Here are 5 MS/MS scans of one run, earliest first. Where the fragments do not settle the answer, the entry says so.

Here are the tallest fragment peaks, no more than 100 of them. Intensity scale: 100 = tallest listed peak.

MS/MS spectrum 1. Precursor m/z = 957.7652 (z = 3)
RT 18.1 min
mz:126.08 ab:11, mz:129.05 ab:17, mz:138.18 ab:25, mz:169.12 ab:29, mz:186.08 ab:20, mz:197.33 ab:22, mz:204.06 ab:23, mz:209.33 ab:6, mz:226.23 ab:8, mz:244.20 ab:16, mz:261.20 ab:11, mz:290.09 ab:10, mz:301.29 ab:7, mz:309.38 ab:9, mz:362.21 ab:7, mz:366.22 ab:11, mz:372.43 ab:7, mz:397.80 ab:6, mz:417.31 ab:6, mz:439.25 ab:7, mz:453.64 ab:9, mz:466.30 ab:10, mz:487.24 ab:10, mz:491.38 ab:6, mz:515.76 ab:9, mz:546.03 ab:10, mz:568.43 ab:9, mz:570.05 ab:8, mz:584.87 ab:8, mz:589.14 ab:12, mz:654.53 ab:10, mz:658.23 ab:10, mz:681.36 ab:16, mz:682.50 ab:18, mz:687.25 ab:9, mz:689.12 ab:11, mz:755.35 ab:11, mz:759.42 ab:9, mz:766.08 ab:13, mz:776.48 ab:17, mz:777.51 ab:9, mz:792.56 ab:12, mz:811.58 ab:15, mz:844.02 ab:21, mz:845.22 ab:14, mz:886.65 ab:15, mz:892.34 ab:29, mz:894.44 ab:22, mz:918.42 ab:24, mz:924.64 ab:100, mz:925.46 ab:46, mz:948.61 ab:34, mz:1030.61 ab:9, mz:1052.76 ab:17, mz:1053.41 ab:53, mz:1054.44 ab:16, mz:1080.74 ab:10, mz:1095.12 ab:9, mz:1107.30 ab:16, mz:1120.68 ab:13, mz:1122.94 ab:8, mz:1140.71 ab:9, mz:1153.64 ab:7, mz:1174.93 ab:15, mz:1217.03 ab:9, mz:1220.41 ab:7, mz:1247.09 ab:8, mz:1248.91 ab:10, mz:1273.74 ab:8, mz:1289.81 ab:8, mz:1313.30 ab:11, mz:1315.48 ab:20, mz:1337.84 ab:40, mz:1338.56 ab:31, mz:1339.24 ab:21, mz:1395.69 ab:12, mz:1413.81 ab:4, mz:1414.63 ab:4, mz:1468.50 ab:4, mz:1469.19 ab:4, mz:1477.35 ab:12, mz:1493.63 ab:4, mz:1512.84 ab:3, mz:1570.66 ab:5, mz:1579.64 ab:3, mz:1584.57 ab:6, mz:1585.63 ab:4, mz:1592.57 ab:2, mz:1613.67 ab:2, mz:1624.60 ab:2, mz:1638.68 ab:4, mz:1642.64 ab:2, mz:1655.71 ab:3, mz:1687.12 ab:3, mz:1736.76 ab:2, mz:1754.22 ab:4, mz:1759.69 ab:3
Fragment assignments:
261.20 y2 +NK
362.21 y3 +T
776.48 y7
1493.63 y13
811.58 y14^2+ +Q
1217.03 y21^2+
1337.84 y24^2+ +PGS
892.34 y24^3+
924.64 y25^3+ +P
689.12 b13^2+
129.05 y1-H2O
244.20 y2-NH3
759.42 y7-NH3
169.12 a2
777.51 y7 isotope
Candidate: VPPGSMNSHNLDQNMNDSRDDALTNK selected as M+1
P(correct): 75%
Other possibilities: something unlisted (confidence 25%)

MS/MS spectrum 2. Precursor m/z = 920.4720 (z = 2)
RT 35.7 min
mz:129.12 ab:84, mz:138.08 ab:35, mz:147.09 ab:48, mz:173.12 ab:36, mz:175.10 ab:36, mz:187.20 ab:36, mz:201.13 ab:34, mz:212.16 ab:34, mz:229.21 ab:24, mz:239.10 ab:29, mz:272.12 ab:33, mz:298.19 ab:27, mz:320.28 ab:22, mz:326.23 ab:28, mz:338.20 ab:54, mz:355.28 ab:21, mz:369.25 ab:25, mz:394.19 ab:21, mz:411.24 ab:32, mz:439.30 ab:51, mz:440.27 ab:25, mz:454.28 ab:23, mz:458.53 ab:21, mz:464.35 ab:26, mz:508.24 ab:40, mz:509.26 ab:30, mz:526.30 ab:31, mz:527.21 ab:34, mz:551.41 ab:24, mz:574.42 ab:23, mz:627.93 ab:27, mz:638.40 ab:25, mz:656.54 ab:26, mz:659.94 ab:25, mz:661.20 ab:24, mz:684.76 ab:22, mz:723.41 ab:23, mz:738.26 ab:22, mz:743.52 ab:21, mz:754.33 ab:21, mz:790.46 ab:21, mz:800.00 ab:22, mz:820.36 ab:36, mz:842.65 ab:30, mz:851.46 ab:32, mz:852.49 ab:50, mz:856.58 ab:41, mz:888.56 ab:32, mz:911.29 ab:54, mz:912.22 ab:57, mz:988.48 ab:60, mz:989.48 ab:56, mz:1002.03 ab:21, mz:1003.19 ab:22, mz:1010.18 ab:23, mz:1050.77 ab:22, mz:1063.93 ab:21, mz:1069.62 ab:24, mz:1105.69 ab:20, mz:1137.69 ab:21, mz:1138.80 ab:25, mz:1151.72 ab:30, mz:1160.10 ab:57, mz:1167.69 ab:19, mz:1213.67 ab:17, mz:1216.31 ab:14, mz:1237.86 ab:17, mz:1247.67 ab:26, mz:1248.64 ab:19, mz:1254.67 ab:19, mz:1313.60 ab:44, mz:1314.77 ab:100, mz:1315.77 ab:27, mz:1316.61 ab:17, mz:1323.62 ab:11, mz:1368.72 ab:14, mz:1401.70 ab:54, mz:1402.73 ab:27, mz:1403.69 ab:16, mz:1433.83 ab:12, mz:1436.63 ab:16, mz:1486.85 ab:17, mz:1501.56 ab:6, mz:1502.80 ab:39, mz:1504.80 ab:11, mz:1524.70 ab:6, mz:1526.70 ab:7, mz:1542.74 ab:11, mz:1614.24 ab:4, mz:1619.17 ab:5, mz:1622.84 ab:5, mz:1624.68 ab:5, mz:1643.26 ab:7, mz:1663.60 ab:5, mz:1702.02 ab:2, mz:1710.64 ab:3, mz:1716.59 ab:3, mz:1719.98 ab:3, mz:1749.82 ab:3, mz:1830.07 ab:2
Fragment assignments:
147.09 y1 +K
464.35 y4 +MSV
820.36 y7 +EVQ
988.48 y9 +PA
551.41 y10^2+ +I
1313.60 y12 +PD
201.13 b2 +IS
338.20 b3 +H
439.30 b4 +T
526.30 b5 +S
738.26 b7 +PD
851.46 b8 +I
1247.67 b12
129.12 y1-H2O
229.21 y2-NH3
320.28 b3-H2O
508.24 b5-H2O
173.12 a2
411.24 a4
911.29 precursor-H2O^2+
1248.64 b12 isotope
Candidate: ISHTSPDIPAEVQMSVK selected as M+1
P(correct): 98%
Other possibilities: none found
Formula: C79H131N21O27S | Theoretical neutral mass: 1837.9244 Da

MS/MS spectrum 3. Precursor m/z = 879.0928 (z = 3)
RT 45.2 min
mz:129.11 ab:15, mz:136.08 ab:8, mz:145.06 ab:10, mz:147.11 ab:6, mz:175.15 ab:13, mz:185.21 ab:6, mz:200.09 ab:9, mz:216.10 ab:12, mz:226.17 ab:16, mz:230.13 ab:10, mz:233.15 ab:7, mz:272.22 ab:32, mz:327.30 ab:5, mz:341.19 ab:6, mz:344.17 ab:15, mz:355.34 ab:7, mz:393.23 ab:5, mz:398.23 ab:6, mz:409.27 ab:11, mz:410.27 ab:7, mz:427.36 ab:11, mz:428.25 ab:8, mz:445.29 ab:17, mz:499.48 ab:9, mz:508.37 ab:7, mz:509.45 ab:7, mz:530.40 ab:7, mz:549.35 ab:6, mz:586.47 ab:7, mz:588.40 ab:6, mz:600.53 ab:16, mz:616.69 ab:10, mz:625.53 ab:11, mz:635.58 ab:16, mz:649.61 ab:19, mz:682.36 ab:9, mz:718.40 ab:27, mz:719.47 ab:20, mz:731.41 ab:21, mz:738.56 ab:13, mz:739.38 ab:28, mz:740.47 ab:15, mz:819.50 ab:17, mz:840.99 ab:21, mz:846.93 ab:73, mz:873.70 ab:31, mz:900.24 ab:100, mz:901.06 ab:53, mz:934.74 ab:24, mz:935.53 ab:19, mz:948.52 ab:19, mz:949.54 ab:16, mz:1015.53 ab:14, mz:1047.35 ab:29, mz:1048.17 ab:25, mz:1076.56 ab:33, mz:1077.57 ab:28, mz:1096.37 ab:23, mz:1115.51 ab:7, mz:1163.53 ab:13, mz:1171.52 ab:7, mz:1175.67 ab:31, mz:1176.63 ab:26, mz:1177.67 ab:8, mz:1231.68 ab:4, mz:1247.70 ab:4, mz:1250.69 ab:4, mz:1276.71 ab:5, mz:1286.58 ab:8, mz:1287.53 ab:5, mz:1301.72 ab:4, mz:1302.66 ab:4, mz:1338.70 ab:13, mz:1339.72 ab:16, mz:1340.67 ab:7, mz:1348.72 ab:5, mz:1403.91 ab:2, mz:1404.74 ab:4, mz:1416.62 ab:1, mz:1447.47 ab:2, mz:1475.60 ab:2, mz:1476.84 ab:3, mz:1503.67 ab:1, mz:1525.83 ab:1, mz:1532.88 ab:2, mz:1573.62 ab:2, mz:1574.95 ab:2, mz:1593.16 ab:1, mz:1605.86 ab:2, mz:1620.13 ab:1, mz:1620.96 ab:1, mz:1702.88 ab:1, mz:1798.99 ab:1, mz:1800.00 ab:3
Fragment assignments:
175.15 y1 +R
409.27 y3 +FS
508.37 y4 +V
718.40 y6 +PL
819.50 y7 +T
948.52 y8 +E
1076.56 y9 +Q
1175.67 y10 +V
588.40 y10^2+
1338.70 y11 +Y
738.56 y12^2+ +H
1798.99 y15 +PPE
900.24 y15^2+
1096.37 y18^2+ +PKS[+79.9663]
145.06 b2 +SG
216.10 b3 +A
344.17 b4 +Q
445.29 b5 +T
649.61 b12^2+
934.74 y16-H3PO4^2+
739.38 b8-H3PO4
1015.53 b19-H3PO4^2+
600.53 b12-H3PO4^2+ or y15^3+
1047.35 y18-H3PO4^2+ or y17^2+
846.93 precursor-H3PO4^3+
136.08 imm Y
740.47 b8-H3PO4 isotope
1077.57 y9 isotope
1176.63 y10 isotope
Candidate: SGAQTPKS[+79.9663]PPEHYVQETPLVFSR
P(correct): 95%
Other possibilities: none found
Formula: C114H176N31O39P | Theoretical neutral mass: 2634.2479 Da

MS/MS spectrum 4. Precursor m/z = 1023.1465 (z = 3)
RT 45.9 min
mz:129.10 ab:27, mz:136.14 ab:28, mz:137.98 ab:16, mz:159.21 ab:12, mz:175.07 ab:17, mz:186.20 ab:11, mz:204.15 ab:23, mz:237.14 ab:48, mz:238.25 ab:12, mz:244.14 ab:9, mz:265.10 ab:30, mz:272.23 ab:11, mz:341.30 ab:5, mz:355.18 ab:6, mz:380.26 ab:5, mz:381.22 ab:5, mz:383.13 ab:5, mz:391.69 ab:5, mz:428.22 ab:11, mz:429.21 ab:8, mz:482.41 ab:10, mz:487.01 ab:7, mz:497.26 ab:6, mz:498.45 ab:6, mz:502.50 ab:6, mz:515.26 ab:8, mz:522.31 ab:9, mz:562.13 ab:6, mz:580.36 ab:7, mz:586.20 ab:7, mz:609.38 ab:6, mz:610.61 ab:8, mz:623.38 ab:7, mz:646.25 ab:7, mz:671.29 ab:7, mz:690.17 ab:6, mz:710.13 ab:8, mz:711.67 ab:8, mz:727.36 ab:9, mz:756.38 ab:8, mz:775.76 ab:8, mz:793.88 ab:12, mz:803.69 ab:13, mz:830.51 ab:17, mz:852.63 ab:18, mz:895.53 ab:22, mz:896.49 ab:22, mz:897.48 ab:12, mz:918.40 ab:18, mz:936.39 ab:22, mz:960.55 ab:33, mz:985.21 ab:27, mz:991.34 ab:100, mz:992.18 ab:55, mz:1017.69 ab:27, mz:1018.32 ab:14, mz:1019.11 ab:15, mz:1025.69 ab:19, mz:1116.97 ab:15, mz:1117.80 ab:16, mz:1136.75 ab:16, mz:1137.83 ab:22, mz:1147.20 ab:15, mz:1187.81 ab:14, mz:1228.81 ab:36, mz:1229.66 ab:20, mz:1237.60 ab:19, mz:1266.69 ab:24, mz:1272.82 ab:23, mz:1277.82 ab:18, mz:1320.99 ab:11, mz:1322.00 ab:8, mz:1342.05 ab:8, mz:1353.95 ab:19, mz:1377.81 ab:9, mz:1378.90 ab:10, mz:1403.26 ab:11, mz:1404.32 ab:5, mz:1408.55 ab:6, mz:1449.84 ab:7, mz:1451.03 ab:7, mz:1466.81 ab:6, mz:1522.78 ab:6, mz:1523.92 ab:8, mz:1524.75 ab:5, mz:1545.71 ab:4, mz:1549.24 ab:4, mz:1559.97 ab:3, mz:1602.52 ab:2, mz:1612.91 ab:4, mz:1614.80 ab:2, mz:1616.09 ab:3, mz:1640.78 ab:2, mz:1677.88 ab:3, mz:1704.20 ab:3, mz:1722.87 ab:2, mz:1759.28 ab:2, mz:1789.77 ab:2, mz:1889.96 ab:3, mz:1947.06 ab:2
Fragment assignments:
175.07 y1 +R
522.31 y4 +ALY
623.38 y5 +T
895.53 y8 +GSQ
1136.75 y10 +LQ
1522.78 y14
830.51 y15^2+ +H
936.39 y17^2+ +PN
1228.81 y21^2+
1320.99 y23^2+ +SP
265.10 b2 +TY
428.22 b3 +Y
515.26 b4 +S
1408.55 b11
1545.71 b12 +H
1602.52 b13 +G
852.63 b14^2+ +T
497.26 b4-H2O
502.50 b13-H3PO4^3+
803.69 b14-H3PO4^2+
1947.06 b17-H3PO4
237.14 a2
136.14 imm Y
Candidate: TYYSPVYRS[+79.9663]PNHGTVELQGSQTALYR
P(correct): 75%
Other possibilities: TYYSPVY[+79.9663]RSPNHGTVELQGSQTALYR (confidence 10%); TYYS[+79.9663]PVYRSPNHGTVELQGSQTALYR (confidence 5%)
Too few site-determining ions to place the modification firmly.

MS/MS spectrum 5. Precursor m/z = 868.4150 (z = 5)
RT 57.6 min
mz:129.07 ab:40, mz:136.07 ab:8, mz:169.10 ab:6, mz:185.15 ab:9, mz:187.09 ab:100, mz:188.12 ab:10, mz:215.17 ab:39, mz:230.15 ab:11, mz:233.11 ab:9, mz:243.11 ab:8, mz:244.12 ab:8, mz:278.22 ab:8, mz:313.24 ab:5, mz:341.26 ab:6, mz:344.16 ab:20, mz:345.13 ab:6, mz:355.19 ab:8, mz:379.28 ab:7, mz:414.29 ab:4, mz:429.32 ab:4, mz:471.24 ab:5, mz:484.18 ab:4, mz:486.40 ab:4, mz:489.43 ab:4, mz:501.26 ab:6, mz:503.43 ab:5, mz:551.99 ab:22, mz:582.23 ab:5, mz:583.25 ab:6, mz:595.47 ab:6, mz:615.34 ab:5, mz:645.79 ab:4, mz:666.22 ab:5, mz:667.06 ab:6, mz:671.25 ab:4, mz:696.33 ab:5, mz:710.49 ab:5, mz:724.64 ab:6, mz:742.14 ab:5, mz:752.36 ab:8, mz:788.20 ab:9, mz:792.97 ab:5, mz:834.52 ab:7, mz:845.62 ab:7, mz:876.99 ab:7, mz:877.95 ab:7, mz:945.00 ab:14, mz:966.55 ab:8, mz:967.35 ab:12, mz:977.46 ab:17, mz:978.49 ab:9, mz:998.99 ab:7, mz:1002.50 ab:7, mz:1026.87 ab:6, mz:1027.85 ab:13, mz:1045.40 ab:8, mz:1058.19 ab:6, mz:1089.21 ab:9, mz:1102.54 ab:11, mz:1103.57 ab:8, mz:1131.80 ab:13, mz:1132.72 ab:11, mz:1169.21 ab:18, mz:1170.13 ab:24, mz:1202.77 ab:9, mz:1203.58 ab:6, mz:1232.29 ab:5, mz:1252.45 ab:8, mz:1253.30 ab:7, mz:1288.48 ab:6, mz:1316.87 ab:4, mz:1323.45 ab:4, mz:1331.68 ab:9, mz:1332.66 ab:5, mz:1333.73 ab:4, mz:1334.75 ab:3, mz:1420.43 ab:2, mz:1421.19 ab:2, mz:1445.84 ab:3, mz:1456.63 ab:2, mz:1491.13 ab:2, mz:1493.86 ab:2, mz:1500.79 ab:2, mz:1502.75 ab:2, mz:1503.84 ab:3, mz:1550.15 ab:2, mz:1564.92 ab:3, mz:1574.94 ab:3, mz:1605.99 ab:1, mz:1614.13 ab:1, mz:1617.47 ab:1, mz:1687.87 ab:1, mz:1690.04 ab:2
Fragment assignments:
278.22 y2 +KM
379.28 y3 +T
977.46 y9
489.43 y9^2+
1331.68 y12 +PEK
788.20 y14^2+ +NE
945.00 y17^2+ +AQD
1058.19 y19^2+ +LI
1252.45 y22^2+ +PYQ
1445.84 y25^2+ +MKK
1045.40 y27^3+ +NE
1169.21 y30^3+ +IEE
215.17 b2 +DV
344.16 b3 +E
1102.54 b19-H2O^2+
187.09 a2
136.07 imm Y
978.49 y9 isotope
1332.66 y12 isotope
Candidate: DVEMGNSVIEENEMKKPYQLIAQDNEPEKPVADSETKM selected as M+2
P(correct): 75%
Other possibilities: DVEMGN[+0.9840]SVIEENEMKKPYQLIAQDNEPEKPVADSETKM selected as M+1 (confidence 10%); something unlisted (confidence 15%)
A deamidated peptide is hard to tell from a heavier isotope of the unmodified one.

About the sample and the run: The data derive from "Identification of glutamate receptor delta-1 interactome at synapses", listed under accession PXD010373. Sampled organism(s): Mus musculus. The study maps proteins that bind the glutamate receptor delta-1 (GluD1) at developing synapses, to explain how it organises inhibitory synapses. GluD1 was immunoprecipitated from synaptic membrane fractions of postnatal day 15 mouse brains in three independent replicates, each compared with a control pull-down using total rabbit IgG. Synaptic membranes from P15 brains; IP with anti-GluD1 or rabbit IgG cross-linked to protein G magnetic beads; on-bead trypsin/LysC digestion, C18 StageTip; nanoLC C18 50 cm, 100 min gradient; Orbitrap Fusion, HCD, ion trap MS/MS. Sample details: strain: Swiss; material: brain synaptic membrane fraction; time: postnatal day 15; extract: immunoprecipitation, on-bead tryptic digest. The peptides result from digestion with trypsin. Fragmentation was carried out by HCD, with Orbitrap Fusion Lumos as the instrument. Fragment masses are of low resolution, good to about 0.5 m/z.